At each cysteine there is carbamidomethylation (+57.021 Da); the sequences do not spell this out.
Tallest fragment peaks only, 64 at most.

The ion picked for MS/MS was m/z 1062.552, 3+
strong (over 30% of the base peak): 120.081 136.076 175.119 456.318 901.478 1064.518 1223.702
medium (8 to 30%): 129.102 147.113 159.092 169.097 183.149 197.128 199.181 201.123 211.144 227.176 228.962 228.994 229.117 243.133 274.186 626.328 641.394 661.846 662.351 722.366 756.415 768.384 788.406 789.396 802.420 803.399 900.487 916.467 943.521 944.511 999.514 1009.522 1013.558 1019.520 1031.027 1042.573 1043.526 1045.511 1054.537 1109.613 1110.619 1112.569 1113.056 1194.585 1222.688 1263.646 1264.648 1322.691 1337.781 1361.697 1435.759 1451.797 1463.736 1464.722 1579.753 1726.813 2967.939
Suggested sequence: RIPLAEDVDLEAIASMTNGFVGADLEALVR
Estimated confidence: 0.90
Close rivals: none in contention
Modifications: none; Formula: C139H229N37O46S; Calculated mass: 3184.6438 Da; Share of listed intensity explained: 21%; Cleavages seen: 8 of 29; Observed mass: 3184.634 Da
Peak assignments:
175.119	y1
120.081	imm F
943.521	y9
788.406	y15-NH3 2+
1322.691	b12
1009.522	b9
626.328	b11 2+
1042.573	y10
662.351	b12 2+ isotope
274.186	y2
661.846	b12 2+
1113.056	b21-H2O 2+
1435.759	b13
722.366	y14-H2O 2+

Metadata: The sample: organism: Metallosphaera javensis and Candidatus Micrarchaeota ARM-1; material: whole cells; treatment: co-culture with symbiont ARM-1. The enzyme used for digestion was trypsin. Which instrument and fragmentation? Orbitrap Exploris 480 and HCD.